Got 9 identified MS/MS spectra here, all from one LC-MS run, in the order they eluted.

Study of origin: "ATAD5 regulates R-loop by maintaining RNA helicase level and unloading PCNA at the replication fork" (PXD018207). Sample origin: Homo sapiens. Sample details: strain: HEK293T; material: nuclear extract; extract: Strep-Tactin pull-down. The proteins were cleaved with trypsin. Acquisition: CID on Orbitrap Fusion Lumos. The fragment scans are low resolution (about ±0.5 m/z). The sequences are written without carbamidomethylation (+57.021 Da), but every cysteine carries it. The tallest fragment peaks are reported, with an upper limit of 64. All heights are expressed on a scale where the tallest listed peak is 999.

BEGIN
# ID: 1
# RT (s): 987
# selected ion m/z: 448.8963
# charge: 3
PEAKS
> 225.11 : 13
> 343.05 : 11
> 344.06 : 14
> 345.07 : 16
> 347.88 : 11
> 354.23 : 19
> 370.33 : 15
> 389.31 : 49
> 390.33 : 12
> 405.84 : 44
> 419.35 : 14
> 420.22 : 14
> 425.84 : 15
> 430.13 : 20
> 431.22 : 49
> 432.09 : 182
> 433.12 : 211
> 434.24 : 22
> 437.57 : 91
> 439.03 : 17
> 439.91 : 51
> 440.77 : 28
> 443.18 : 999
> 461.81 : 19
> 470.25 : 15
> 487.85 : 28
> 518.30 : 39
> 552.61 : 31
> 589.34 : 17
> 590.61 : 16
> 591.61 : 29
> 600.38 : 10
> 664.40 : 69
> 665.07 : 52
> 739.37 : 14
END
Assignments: 389.31 -> y3 | 518.30 -> y4 | 487.85 -> y8^2 | 552.61 -> y9^2 | 443.18 -> precursor-H2O^3 | 390.33 -> y3 M+1
Possible identities:
1. QLERDNAELEK (confidence 0.99)
Source protein: Keratin, type I cuticular Ha4 (KRT34, O76011)
Protein's organism: Homo sapiens
Stretches of unproven order: Q1-L2, R4-A7, L9-K11

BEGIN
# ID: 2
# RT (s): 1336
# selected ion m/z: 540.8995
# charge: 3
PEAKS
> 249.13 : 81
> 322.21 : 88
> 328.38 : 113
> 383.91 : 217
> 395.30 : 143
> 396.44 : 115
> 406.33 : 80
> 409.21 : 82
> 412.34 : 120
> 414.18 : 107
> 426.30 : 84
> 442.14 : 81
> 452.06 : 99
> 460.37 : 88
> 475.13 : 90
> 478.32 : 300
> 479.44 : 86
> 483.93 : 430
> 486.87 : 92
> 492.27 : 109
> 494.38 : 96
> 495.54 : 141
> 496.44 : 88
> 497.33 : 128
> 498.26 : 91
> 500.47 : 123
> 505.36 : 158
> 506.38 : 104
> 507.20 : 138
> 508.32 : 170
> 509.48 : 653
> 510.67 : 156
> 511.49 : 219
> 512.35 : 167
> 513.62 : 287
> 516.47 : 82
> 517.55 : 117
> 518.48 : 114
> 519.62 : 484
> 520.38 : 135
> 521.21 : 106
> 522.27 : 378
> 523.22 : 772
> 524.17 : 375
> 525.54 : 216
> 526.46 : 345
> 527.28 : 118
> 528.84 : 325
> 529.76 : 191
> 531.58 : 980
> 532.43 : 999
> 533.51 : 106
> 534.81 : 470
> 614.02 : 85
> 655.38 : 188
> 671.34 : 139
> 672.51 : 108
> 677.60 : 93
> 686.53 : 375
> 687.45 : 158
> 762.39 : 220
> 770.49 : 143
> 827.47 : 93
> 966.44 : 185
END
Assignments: 395.30 -> y3 | 655.38 -> y5 | 328.38 -> y5^2 | 770.49 -> y6 | 827.47 -> y7 | 426.30 -> b7^2 | 966.44 -> b8 | 483.93 -> b8^2 | 614.02 -> b10^2 | 249.13 -> a2 | 414.18 -> b3 or y7^2 | 534.81 -> precursor-H2O^3
Possible identities:
1. LYHGCYGDIM[Oxidation]TM[Oxidation]K (confidence 0.99)
Source protein: Lysozyme g-like protein 2 (LYG2, Q86SG7)
Protein's organism: Homo sapiens
Stretches of unproven order: L1-Y6, I9-M10, T11-K13

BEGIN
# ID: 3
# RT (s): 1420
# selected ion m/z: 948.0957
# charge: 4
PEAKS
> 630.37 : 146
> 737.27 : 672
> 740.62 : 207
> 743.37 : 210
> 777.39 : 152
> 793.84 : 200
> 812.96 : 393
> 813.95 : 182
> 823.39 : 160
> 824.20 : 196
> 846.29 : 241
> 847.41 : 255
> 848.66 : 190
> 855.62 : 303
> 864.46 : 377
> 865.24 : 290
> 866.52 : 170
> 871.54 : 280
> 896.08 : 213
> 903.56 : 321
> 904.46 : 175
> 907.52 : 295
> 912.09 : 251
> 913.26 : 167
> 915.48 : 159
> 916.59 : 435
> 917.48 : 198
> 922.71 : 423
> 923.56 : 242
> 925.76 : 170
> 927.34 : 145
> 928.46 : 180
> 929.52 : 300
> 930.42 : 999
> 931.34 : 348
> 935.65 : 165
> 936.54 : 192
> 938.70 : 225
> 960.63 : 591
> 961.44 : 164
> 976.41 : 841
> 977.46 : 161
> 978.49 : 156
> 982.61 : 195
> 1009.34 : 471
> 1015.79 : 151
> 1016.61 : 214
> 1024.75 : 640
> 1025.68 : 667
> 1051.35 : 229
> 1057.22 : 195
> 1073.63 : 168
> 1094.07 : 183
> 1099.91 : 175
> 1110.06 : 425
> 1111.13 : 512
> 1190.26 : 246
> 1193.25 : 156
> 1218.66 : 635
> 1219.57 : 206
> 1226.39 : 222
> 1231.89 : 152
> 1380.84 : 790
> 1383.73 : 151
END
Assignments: 903.56 -> y13^2 | 960.63 -> y14^2 | 1110.06 -> y17^2 | 740.62 -> y17^3 | 1190.26 -> y18^2 | 1218.66 -> y19^2 | 812.96 -> y19^3 | 855.62 -> y20^3 | 1383.73 -> y22^2 | 976.41 -> y23^3 | 1009.34 -> y24^3 | 864.46 -> b8 | 1226.39 -> b11 | 871.54 -> b16^2 | 847.41 -> b8-NH3 | 1024.75 -> y15^2 or b9
Possible identities:
1. VNSCCGSVCSDQGCGLENCCRPSCCQTTCCR (confidence 0.90)
Stretches of unproven order: V1-S7, S10-D11, G15-L16, C19-R31

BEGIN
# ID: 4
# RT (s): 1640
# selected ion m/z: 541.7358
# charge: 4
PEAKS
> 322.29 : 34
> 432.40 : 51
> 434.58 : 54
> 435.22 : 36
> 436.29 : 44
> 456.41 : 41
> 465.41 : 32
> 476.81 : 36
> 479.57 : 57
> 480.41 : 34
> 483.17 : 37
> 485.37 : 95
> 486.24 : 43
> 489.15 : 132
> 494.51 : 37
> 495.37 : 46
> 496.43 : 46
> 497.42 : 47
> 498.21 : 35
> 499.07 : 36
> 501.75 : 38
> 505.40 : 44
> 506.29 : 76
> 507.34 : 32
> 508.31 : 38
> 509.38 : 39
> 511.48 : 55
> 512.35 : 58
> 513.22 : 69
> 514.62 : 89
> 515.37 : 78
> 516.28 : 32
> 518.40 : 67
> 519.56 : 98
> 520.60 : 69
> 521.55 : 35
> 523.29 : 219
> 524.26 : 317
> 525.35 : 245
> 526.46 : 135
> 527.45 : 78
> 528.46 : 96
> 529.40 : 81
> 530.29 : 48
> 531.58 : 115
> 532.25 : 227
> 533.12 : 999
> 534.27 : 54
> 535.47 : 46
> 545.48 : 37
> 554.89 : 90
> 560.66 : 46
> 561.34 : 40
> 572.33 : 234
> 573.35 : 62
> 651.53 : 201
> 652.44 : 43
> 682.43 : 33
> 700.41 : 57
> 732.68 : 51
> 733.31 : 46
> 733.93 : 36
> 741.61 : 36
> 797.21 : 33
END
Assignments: 322.29 -> y2 | 485.37 -> y3 | 572.33 -> y4 | 700.41 -> y5 | 513.22 -> b4 | 651.53 -> b11^2 | 489.15 -> b12^3 | 573.35 -> y4 M+1
Possible identities:
1. SKCHESTVCPDYQSYFR (confidence 0.98)
Source protein: Keratin, type I cuticular Ha7 (KRT37, O76014)
Protein's organism: Homo sapiens
Stretches of unproven order: S1-H4, E5-D11, F16-R17

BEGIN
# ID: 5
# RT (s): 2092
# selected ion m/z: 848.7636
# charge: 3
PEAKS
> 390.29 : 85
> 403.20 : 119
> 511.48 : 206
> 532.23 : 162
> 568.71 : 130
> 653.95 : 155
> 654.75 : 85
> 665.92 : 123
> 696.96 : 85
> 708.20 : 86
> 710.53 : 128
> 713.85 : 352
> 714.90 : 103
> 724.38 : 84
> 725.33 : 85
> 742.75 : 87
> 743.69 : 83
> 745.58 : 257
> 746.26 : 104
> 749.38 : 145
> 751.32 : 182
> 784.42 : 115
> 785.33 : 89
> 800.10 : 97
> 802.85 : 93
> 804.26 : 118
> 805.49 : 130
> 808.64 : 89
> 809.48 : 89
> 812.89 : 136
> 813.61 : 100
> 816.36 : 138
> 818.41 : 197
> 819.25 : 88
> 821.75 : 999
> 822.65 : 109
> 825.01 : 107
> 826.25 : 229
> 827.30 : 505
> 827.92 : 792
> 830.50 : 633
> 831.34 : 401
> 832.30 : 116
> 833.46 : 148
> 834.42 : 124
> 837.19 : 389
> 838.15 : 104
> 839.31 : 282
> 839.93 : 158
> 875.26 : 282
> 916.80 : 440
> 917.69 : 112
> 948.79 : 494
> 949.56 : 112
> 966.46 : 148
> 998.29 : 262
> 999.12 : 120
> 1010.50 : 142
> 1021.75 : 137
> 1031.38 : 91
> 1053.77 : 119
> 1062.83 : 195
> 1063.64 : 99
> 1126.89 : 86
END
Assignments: 1021.75 -> y8 | 653.95 -> y11^2 | 710.53 -> y12^2 | 875.26 -> y15^2 | 948.79 -> y16^2 | 998.29 -> y17^2 | 1062.83 -> y18^2 | 1126.89 -> y19^2 | 403.20 -> b3-H2O | 532.23 -> b4-H2O
Possible identities:
1. EYQEVM[Oxidation]NSKLGLDIEIATYRR (confidence 0.99)
Stretches of unproven order: E1-Y2, N7-K9, G11-D13, I14-R21

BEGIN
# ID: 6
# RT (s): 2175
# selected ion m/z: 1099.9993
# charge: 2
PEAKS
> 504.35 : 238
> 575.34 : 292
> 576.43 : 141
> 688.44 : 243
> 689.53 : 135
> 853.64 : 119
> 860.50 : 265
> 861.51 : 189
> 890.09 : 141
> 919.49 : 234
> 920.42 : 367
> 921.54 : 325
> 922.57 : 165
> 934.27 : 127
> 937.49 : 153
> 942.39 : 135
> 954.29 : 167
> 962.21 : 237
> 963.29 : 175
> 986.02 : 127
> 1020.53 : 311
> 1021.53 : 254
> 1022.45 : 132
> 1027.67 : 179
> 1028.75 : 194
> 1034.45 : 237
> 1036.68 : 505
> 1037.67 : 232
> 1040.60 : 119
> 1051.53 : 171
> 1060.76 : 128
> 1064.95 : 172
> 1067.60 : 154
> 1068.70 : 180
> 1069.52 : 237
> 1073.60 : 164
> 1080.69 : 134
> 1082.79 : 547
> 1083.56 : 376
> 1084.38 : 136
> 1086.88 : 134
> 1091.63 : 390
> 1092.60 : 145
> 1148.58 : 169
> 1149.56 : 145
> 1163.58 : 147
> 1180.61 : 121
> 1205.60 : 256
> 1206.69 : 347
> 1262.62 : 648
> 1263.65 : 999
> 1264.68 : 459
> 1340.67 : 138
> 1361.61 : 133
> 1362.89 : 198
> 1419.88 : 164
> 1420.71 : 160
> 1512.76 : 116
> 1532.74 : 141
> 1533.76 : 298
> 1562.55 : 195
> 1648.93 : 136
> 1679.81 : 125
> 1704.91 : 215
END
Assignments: 504.35 -> y4 | 575.34 -> y5 | 688.44 -> y6 | 860.50 -> y8 | 1020.53 -> y9 | 1148.58 -> y11 | 1205.60 -> y12 | 1262.62 -> y13 | 1361.61 -> y14 | 1532.74 -> y17 | 937.49 -> b11 | 1051.53 -> b13 | 919.49 -> b11-H2O | 920.42 -> b11-NH3 | 1034.45 -> b13-NH3 | 576.43 -> y5 M+1 | 689.53 -> y6 M+1 | 861.51 -> y8 M+1 | 1021.53 -> y9 M+1 | 1149.56 -> y11 M+1
Possible identities:
1. GAFGYGNGGGVGGGACGDLASEIR (confidence 0.99)
Source protein: V-set and immunoglobulin domain-containing protein 8 (VSIG8, P0DPA2)
Protein's organism: Homo sapiens
Stretches of unproven order: G1-N7, G14-A15, G17-D18, S21-R24

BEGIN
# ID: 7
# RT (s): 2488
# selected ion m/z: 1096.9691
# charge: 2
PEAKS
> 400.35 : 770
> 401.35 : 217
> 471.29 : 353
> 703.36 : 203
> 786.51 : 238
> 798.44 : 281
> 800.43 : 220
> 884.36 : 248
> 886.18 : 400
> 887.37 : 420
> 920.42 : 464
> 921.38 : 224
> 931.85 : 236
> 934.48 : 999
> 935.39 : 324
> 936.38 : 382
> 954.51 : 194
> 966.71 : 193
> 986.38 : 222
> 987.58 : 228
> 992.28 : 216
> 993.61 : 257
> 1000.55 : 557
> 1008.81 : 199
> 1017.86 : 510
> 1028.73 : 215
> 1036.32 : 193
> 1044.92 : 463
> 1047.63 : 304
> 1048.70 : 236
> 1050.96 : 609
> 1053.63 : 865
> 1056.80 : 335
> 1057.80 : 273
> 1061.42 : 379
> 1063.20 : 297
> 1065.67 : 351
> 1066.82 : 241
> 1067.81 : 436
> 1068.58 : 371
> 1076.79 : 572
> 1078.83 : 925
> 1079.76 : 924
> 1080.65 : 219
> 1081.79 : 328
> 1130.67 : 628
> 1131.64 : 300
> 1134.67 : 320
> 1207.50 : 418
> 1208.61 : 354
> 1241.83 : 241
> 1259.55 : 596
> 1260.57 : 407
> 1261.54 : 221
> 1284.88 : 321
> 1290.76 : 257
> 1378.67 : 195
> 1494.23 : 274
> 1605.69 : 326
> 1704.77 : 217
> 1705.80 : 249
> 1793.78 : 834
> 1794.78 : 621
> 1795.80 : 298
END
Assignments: 400.35 -> y4 | 471.29 -> y5 | 703.36 -> y7 | 920.42 -> y9 | 1130.67 -> y11 | 1290.76 -> y12 | 1793.78 -> b16 | 798.44 -> b7-H2O | 1704.77 -> b15-H2O | 401.35 -> y4 M+1 | 921.38 -> y9 M+1 | 1131.64 -> y11 M+1 | 1794.78 -> b16 M+1
Possible identities:
1. [Acetyl]-TSFYSTSSCPLGCTMAPGAR (confidence 0.90)
Source protein: Keratin, type I cuticular Ha7 (KRT37, O76014)
Protein's organism: Homo sapiens
Stretches of unproven order: T1-S8, P10-L11, G12-C13, T14-M15, P17-R20

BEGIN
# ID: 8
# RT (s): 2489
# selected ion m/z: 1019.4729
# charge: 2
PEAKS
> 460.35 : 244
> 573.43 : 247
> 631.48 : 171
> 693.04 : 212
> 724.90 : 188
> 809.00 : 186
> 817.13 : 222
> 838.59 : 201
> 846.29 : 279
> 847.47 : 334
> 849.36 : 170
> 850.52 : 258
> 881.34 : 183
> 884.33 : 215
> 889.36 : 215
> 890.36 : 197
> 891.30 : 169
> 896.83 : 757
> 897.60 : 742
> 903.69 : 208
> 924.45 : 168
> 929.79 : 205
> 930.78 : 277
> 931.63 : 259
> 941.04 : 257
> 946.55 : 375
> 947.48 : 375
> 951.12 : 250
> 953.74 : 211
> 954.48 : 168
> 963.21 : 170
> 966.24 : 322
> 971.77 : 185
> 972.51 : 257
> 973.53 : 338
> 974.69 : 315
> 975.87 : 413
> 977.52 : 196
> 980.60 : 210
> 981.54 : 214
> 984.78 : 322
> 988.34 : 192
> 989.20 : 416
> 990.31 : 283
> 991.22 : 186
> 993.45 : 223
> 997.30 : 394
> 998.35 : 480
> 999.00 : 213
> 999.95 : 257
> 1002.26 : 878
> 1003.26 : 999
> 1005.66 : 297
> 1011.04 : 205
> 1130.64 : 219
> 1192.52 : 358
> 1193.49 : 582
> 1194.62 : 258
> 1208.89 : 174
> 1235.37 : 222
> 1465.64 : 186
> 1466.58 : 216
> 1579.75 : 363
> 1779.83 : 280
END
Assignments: 460.35 -> y4 | 573.43 -> y5 | 846.29 -> y7 | 896.83 -> y15^2 | 1192.52 -> b10 | 1465.64 -> b12 | 946.55 -> b8 or b16^2
Possible identities:
1. MDNSRDLNMDCIIAEIK (confidence 0.90)
Source protein: Keratin, type II cuticular Hb5 (KRT85, P78386)
Protein's organism: Homo sapiens
Stretches of unproven order: M1-D2, N3-D10, C11-I12, A14-K17

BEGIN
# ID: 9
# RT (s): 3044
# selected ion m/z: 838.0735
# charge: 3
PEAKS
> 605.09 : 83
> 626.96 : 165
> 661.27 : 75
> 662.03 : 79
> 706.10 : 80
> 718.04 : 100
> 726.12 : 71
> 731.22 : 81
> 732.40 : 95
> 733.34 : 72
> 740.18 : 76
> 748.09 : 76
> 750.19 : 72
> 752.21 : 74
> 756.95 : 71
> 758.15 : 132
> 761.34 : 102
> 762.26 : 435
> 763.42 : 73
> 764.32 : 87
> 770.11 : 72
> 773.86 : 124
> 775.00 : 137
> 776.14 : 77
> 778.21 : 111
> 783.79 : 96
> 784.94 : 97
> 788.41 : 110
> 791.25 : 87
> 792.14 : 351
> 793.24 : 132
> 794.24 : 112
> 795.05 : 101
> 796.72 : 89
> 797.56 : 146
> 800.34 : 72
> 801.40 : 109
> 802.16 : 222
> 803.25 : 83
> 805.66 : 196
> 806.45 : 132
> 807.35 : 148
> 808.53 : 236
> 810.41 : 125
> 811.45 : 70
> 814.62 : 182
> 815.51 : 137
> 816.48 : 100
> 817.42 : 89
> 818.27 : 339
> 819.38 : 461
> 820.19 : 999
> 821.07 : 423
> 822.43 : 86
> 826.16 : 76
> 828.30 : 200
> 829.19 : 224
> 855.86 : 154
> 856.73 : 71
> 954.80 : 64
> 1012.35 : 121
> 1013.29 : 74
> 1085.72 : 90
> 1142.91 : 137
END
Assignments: 661.27 -> y11^2 | 726.12 -> y12^2 | 761.34 -> y13^2 | 818.27 -> y14^2 | 954.80 -> y16^2 | 1012.35 -> y17^2 | 1085.72 -> y18^2 | 762.26 -> y19^3 | 605.09 -> y10^2 or b5
Possible identities:
1. DLNM[Oxidation]DCIIAEIKAQYDDIVTR (confidence 0.99)
Stretches of unproven order: D1-L2, C6-I7, I11-R21